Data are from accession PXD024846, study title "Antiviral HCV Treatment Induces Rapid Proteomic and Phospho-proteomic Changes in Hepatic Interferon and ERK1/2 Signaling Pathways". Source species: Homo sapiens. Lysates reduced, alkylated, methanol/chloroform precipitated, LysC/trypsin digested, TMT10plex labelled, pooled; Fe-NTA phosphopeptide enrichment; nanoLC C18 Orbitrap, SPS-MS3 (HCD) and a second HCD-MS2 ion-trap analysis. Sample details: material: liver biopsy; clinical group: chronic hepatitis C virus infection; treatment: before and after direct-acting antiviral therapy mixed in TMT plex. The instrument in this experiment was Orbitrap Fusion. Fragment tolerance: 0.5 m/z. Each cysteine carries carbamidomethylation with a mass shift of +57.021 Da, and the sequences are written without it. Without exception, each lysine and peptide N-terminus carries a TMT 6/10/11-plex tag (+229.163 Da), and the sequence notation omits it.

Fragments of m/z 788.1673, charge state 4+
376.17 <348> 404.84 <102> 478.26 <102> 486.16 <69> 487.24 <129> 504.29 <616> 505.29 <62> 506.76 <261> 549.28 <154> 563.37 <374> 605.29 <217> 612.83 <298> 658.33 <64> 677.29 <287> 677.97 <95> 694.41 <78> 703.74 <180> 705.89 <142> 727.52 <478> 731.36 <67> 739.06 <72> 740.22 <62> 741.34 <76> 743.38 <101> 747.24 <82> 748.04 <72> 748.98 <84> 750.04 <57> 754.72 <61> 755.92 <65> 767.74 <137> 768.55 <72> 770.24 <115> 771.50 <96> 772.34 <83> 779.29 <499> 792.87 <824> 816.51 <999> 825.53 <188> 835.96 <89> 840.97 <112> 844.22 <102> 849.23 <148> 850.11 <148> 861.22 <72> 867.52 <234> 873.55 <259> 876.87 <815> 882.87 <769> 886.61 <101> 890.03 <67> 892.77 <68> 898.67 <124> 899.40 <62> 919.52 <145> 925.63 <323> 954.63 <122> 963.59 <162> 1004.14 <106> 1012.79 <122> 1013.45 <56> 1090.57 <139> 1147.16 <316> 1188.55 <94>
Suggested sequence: VIHDNFGIVEGLM(ox)TTVHAIT(ph)ATQK
How sure: fair
Other candidates: VIHDNFGIVEGLM(ox)TT(ph)VHAITATQK, speculative; VIHDNFGIVEGLM(ox)TTVHAITAT(ph)QK, speculative
These differ only in where the modification sits.
Source protein: Glyceraldehyde-3-phosphate dehydrogenase (GAPDH, P04406); Protein positions: 163-186; Organism: Homo sapiens; Precursor neutral mass: 3148.640 Da
Interpreted peaks (best match):
y1 376.17
b5++ 404.84
b6++ 478.26
y2-NH3 487.24
y2 504.29
y2 M+1 505.29
b7++ 506.76
b8++ 563.37
y3 605.29
b9++ 612.83
y4-H2O 658.33
b4 694.41
b11++ 705.89
b18+++ 727.52
b20-H3PO4+++ 792.87
b21-H3PO4+++ 816.51
b13++ 835.96
b21+++ 849.23
y14-H3PO4++ or b22-H3PO4+++ 850.11
b22+++ 882.87
b14++ 886.61
y14-H2O++ 890.03
b23+++ 925.63
y15++ 963.59
y16-H2O++ 1004.14
b18++ 1090.57
b19++ 1147.16
b20-H3PO4++ 1188.55